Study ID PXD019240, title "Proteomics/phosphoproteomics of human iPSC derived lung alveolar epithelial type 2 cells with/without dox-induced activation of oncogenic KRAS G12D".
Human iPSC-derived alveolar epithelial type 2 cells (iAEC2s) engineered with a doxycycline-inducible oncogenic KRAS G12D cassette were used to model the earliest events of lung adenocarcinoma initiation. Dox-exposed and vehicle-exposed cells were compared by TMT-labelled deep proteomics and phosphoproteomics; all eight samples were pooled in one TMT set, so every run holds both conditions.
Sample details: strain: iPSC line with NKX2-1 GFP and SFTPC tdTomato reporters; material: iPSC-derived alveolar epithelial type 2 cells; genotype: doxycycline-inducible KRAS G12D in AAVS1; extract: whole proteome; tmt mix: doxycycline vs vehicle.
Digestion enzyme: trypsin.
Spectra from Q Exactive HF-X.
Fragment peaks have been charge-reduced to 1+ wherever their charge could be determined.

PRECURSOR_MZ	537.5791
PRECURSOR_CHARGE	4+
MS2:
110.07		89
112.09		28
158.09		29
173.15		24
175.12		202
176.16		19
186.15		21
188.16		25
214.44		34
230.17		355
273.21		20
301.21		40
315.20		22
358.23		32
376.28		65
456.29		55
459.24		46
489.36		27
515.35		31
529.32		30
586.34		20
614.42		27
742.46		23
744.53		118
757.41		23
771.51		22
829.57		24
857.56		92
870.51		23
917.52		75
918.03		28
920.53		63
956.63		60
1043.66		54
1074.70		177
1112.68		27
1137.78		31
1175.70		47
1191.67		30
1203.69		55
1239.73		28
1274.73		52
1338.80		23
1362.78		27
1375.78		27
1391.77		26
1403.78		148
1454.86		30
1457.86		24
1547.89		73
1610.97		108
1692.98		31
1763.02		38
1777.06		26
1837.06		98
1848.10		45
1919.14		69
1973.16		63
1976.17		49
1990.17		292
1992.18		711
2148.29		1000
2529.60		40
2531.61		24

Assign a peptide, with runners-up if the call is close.
[+229.1629]-AAGK[+229.1629]AVSC[+57.0215]AEIVK[+229.1629]R (confidence 99%)

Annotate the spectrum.
112.09 immonium R-17; 158.09 y1-17; 175.12 y1; 230.17 whole tag; 273.21 a1; 301.21 b1; 515.35 y2-17; 614.42 y3-17; 744.53 y4; 829.57 a5; 857.56 b5; 956.63 b6; 1043.66 b7; 1175.70 a8; 1191.67 y8; 1203.69 b8; 1274.73 b9; 1375.78 a10; 1403.78 b10

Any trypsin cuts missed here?
Cleavage was missed after K4 and K13, for a total of 2.

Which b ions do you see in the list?
b1, b5, b6, b7, b8, b9 and b10.

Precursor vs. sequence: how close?
The expected m/z is 537.5789, making the error +0.4 ppm.

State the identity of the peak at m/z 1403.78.
The peak at m/z 1403.78 is b10: the first 10 residues (AAGKAVSCAE), charge 1+.